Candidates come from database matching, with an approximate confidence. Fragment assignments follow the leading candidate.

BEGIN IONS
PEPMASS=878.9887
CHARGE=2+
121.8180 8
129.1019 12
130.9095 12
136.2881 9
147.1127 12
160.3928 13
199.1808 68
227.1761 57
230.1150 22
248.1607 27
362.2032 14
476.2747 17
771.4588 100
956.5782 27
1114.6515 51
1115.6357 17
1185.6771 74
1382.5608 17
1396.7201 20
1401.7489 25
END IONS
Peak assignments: 129.1019: y1-H2O, 147.1127: y1, 199.1808: a2, 227.1761: b2, 230.1150: internal AGT, 248.1607: y2, 476.2747: y4, 771.4588: y7, 956.5782: y9, 1114.6515: y11, 1185.6771: y12, 1396.7201: b14, 1401.7489: y14
First choice: ILESEAGTGKPVVDITK
ID confidence: very high
Alternatives: -
Formula: C77H133N19O27
Theoretical neutral mass: 1755.9618 Da
Explained intensity: 85%
Bonds covered: 10 of 16

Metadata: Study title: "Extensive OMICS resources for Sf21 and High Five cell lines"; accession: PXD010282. Species in the dataset: Spodoptera frugiperda and Trichoplusia ni. The sample: strain: High Five; material: cells; extract: tryptic peptides, high pH reversed-phase prefractionated; method: MaxQuant Andromeda peak list, HCD FTMS. Digestion of the proteins employed trypsin. Charge deconvolution was applied to those fragments whose charge was readable.